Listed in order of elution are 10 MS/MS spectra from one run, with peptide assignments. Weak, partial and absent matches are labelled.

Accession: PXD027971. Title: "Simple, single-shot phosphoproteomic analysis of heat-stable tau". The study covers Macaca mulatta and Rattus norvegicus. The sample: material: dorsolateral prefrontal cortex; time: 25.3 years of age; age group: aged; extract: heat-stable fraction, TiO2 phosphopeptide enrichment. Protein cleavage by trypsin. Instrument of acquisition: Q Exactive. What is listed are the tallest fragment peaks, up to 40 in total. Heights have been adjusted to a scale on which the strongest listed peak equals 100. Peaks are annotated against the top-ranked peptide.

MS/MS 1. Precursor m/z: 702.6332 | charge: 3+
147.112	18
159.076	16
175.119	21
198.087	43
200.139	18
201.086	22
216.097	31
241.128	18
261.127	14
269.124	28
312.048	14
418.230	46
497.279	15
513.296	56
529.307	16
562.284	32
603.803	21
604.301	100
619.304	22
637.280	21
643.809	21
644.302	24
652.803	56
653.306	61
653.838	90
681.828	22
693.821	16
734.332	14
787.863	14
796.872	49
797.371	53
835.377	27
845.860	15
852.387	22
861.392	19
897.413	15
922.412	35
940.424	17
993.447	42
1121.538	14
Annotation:
y1+ 147.112
y4+ 418.230
y6+ 619.304
y7+ 734.332
y8+ 835.377
y9+ 922.412
y10+ 993.447
y11+ 1121.538
y16++ 845.860
b3+ 216.097
y14-H3PO4++ 681.828
y16-H3PO4++ 796.872
y17-H3PO4++ 861.392
y19-H3PO4++ 940.424
b3-H2O+ 198.087
b4-H2O+ 269.124
y16-H3PO4++ 13C 797.371
Candidates:
1. AGSAETES[Phospho]ATKASTDNSPSSK (confidence 90%)
2. AGSAETESAT[Phospho]KASTDNSPSSK (confidence 10%)
Positional isomers that this scan does not fully resolve.
Elemental formula: C79H133N24O41P; Explained intensity: 41%; Precursor neutral mass: 2104.878 Da

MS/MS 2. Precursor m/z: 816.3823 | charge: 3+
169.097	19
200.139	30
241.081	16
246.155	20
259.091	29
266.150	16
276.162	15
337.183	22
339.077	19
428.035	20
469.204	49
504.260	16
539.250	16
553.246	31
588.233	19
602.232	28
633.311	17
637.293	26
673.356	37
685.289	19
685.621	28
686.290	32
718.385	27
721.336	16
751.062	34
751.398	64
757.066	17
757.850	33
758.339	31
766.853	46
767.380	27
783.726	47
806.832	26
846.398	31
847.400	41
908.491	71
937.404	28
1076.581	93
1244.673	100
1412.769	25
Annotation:
y2+ 276.162
y10+ 908.491
y12+ 1076.581
y14+ 1244.673
y16+ 1412.769
b9++ 602.232
b11++ 686.290
b5-H3PO4+ 673.356
b5-H3PO4++ 337.183
b7-H3PO4+ 937.404
b7-H3PO4++ 469.204
b9-H3PO4++ 553.246
b11-H3PO4++ 637.293
b13-H3PO4++ 721.336
parent-H3PO4+++ 783.726
internal-PA 169.097
internal-PAP 266.150
Candidates:
1. YRQRS[Phospho]PS[Phospho]PAPAPAPAAAAGPPTR (confidence 90%)
Elemental formula: C100H161N33O35P2; Explained intensity: 51%; Precursor neutral mass: 2446.125 Da

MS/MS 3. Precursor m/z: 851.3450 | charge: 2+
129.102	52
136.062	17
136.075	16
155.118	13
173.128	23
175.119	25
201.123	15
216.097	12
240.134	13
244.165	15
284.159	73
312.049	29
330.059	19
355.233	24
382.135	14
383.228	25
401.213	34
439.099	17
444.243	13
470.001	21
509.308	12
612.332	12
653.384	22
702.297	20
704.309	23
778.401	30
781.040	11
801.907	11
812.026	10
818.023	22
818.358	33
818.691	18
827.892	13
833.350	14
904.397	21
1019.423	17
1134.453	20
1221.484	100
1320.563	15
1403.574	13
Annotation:
y1+ 175.119
y3+ 401.213
y8+ 904.397
y9+ 1019.423
y10+ 1134.453
y11+ 1221.484
y12+ 1320.563
b2+ 201.123
b3+ 382.135
y13-H3PO4++ 702.297
b3-H3PO4+ 284.159
b4-H3PO4+ 383.228
a2+ 173.128
Candidates:
1. SLT[Phospho]VSDDAESSEPER (confidence 98%)
Elemental formula: C64H105N18O34P; Explained intensity: 44%; Precursor neutral mass: 1700.675 Da

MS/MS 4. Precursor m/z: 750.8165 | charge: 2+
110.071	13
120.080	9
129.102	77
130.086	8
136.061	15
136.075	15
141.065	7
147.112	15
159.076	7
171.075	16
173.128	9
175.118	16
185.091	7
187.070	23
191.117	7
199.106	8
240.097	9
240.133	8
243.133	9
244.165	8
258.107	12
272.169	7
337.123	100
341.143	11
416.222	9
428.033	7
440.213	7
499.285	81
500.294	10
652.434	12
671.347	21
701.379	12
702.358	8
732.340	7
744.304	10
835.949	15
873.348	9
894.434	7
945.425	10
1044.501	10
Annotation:
y1+ 147.112
y5+ 499.285
b2+ 187.070
b3+ 258.107
y1-H2O+ 129.102
y1-NH3+ 130.086
y9-H3PO4+ 945.425
y10-H3PO4+ 1044.501
b3-H2O+ 240.097
b4-H2O+ 341.143
b5-H2O+ 440.213
a2+ 159.076
imm(F) 120.080
Candidates:
1. GEATVS[Phospho]FDDPPSAK (confidence 85%)
Elemental formula: C61H94N15O27P; Explained intensity: 43%; Precursor neutral mass: 1499.618 Da

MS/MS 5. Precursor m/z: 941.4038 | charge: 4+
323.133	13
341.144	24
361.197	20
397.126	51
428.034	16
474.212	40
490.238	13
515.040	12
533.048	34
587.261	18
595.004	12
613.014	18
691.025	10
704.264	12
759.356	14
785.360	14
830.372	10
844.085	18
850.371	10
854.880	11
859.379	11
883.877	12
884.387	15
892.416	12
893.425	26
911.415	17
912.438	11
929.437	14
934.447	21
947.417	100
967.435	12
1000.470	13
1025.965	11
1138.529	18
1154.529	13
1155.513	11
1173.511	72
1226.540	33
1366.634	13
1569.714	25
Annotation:
y2+ 361.197
y3+ 490.238
y7+ 850.371
y8+ 947.417
y8++ 474.212
y10+ 1173.511
y10++ 587.261
y14+ 1569.714
y14++ 785.360
y18++ 1025.965
y20++ 1138.529
y20+++ 759.356
y31++++ 883.877
Candidates:
1. ETPSSS[Phospho]PVS[Phospho]PQETPQHESKPGLEPEPSSADEWR (confidence 20%)
2. ET[Phospho]PSSSPVS[Phospho]PQETPQHESKPGLEPEPSSADEWR (confidence 10%)
3. ET[Phospho]PSSS[Phospho]PVSPQETPQHESKPGLEPEPSSADEWR (confidence 10%)
4. ETPSSS[Phospho]PVSPQET[Phospho]PQHESKPGLEPEPSSADEWR (confidence 10%)
Positional isomers that this scan does not fully resolve.
Precursor neutral mass: 3761.586 Da

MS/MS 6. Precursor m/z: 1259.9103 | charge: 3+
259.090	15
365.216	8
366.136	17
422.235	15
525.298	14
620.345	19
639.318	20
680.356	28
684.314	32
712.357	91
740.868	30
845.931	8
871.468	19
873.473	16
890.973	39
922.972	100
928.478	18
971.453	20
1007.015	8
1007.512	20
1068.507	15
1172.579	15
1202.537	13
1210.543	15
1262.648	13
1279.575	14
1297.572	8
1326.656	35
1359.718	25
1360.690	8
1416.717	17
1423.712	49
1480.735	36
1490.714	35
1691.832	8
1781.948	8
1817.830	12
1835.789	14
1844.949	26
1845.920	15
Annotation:
y6+ 620.345
y9+ 871.468
y10+ 928.478
y12+ 1172.579
y14+ 1326.656
y15+ 1423.712
y15++ 712.357
y16+ 1480.735
y16++ 740.868
y18++ 845.931
y20+ 1844.949
y20++ 922.972
y22++ 1007.015
y14-CH4SO+ 1262.648
y15-CH4SO+ 1359.718
y15-CH4SO++ 680.356
y20-CH4SO++ 890.973
b5-H3PO4+ 525.298
b9-H3PO4+ 971.453
b10-H3PO4+ 1068.507
b12-H3PO4+ 1297.572
b18-H3PO4+ 1835.789
internal-PGPL 365.216
internal-PGPLG 422.235
Candidates:
1. EKVVS[Phospho]PPAT[Phospho]PDNPADSPAPGPLGPPGPM[Oxidation]GPPGPPGPPR (confidence 75%)
2. EKVVS[Phospho]PPATPDNPADS[Phospho]PAPGPLGPPGPM[Oxidation]GPPGPPGPPR (confidence 15%)
Positional isomers that this scan does not fully resolve.
Precursor neutral mass: 3776.709 Da

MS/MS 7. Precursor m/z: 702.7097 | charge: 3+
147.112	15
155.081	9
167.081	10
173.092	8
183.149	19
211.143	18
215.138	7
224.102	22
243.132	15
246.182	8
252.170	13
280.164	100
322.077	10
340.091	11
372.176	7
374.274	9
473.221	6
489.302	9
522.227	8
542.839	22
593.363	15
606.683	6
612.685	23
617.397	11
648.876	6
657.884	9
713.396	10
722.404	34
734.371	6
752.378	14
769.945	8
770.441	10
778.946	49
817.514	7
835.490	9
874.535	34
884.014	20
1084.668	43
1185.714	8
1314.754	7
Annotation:
y1+ 147.112
y2+ 246.182
y3+ 374.274
y4+ 489.302
y5+ 617.397
y7+ 817.514
y8+ 874.535
y10+ 1084.668
y10++ 542.839
y11+ 1185.714
y11++ 593.363
y12+ 1314.754
y12++ 657.884
y13++ 722.404
y14++ 778.946
y15++ 835.490
y16++ 884.014
b2+ 173.092
b3+ 340.091
y12-H2O++ 648.876
y13-H2O++ 713.396
y14-H2O++ 769.945
y14-NH3++ 770.441
b2-H2O+ 155.081
b3-H2O+ 322.077
internal-PL-CO 183.149
internal-PL 211.143
internal-IE-CO 215.138
internal-IE 243.132
internal-IEE 372.176
internal-IEET 473.221
Candidates:
1. ATS[Phospho]PLIEETPIGSIKDKVK (confidence 95%)
Elemental formula: C90H157N22O33P; Explained intensity: 69%; Precursor neutral mass: 2105.107 Da

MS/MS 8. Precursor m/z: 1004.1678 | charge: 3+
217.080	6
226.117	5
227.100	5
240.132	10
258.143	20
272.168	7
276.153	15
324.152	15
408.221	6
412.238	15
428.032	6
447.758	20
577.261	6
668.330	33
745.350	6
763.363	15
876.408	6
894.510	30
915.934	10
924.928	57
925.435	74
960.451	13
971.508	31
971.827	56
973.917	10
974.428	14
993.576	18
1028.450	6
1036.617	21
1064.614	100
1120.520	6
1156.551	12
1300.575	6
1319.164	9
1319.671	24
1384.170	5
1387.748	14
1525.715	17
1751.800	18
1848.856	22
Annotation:
y2+ 276.153
y4+ 577.261
y16++ 973.917
b9++ 412.238
b10+ 894.510
b10++ 447.758
b11+ 993.576
b12+ 1064.614
b15+ 1387.748
y2-H2O+ 258.143
y6-H3PO4+ 745.350
y13-H3PO4+ 1525.715
y13-H3PO4++ 763.363
y15-H3PO4+ 1751.800
y15-H3PO4++ 876.408
y16-H3PO4+ 1848.856
y16-H3PO4++ 924.928
y17-H3PO4++ 960.451
b26-H3PO4++ 1319.164
a12+ 1036.617
internal-SE 217.080
internal-PE 227.100
internal-PPE 324.152
y16-H3PO4++ 13C 925.435
b26-H3PO4++ 13C 1319.671
Candidates:
1. VRPGSALAAAVAPPEPSEPVRDVS[Phospho]WDEK (confidence 85%)
Elemental formula: C129H205N36O45P; Explained intensity: 72%; Precursor neutral mass: 3009.482 Da

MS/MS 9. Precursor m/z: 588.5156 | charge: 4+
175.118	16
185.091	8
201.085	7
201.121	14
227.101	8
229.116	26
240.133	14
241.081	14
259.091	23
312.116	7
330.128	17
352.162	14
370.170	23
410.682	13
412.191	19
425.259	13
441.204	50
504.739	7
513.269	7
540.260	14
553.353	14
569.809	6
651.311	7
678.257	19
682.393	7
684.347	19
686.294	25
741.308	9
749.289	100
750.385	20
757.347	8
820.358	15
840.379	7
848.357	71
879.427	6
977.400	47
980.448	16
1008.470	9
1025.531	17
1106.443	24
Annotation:
y1+ 175.118
y3+ 425.259
y4+ 553.353
y5+ 682.393
y8+ 1025.531
y8++ 513.269
y9++ 569.809
y11++ 684.347
b2-H2O+ 240.133
b6-H3PO4+ 686.294
Candidates:
1. KETES[Phospho]EAEDNLDDLEKHLR (confidence 70%)
2. KET[Phospho]ESEAEDNLDDLEKHLR (confidence 25%)
Positional isomers that this scan does not fully resolve.
Precursor neutral mass: 2350.033 Da

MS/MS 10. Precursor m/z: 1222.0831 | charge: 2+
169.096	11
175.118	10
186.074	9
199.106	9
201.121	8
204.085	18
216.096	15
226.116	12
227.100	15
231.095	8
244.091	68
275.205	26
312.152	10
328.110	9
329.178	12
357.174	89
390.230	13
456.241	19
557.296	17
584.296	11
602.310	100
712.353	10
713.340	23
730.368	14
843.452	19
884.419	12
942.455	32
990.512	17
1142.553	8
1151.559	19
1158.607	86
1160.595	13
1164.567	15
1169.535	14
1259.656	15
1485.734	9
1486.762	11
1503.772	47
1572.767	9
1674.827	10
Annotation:
y2+ 275.205
y3+ 390.230
y5+ 602.310
y6+ 730.368
y7+ 843.452
y8+ 990.512
y10+ 1158.607
y11+ 1259.656
y13+ 1503.772
b2+ 244.091
b3+ 357.174
b4+ 456.241
y5-H2O+ 584.296
y6-H2O+ 712.353
y6-NH3+ 713.340
a2+ 216.096
a3+ 329.178
internal-PA 169.096
internal-TP 199.106
internal-VT 201.121
internal-QP 226.116
internal-PDD 328.110
Candidates:
1. NEIVTDTS[Phospho]PFTPAFLQPDDKK (confidence 75%)
2. NEIVT[Phospho]DTSPFTPAFLQPDDKK (confidence 5%)
3. NEIVTDT[Phospho]SPFTPAFLQPDDKK (confidence 5%)
Positional isomers that this scan does not fully resolve.
Precursor neutral mass: 2442.152 Da